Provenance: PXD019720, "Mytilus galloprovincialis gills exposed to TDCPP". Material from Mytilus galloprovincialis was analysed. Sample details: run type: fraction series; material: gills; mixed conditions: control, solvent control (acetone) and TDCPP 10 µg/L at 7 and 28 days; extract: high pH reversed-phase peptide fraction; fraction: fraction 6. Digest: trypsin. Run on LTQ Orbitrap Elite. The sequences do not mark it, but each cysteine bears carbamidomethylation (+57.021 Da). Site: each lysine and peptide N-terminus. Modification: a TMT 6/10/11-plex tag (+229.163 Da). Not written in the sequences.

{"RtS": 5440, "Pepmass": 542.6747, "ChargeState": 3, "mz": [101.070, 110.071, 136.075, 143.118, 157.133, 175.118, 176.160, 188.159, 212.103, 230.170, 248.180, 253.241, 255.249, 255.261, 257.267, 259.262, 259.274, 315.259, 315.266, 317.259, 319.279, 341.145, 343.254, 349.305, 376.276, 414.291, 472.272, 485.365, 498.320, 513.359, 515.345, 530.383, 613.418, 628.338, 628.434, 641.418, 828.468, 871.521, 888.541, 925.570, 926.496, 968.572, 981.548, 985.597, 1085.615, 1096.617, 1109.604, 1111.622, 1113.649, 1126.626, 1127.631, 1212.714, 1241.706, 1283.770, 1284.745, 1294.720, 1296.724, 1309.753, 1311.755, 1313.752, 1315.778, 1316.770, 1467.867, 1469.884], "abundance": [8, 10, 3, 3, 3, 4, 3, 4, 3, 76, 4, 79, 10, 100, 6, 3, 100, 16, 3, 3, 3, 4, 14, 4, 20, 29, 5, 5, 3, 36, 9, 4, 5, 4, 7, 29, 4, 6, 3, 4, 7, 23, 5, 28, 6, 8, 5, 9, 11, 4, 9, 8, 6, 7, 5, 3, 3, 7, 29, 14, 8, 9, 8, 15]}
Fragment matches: whole tag = 230.17 | b_3 = 513.36 | b_4 = 641.42 | b_2 = 414.29 | y_6 = 985.60 | y_6-NH3 = 968.57 | y_1 = 376.28 | a_1 = 315.26 | b_1 = 343.25 | y_7 = 1113.65 | y_2-NH3 = 515.35 | y_7-NH3 = 1096.62 | y_8 = 1212.71 | Imm-Q = 101.07 | y_9 = 1283.77 | y_3-NH3 = 628.43 | y_5-NH3 = 871.52 | a_3 = 485.37 | b_7 = 981.55 | a_4 = 613.42 | int(PNE) = 341.15 | y_5 = 888.54
Interpretation: IAVQPNELRK - 0.99
Formula: C67[13C]8H130N18[15N]2O19 | Explained intensity: 40% | Bonds covered: 7 of 9 | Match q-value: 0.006 | From protein: Acyl-coenzyme A oxidase (MGAL_10B014494, A0A8B6F498) | Protein positions: 43-52 | Residues whose order the peaks leave open: N6-E7, L8-R9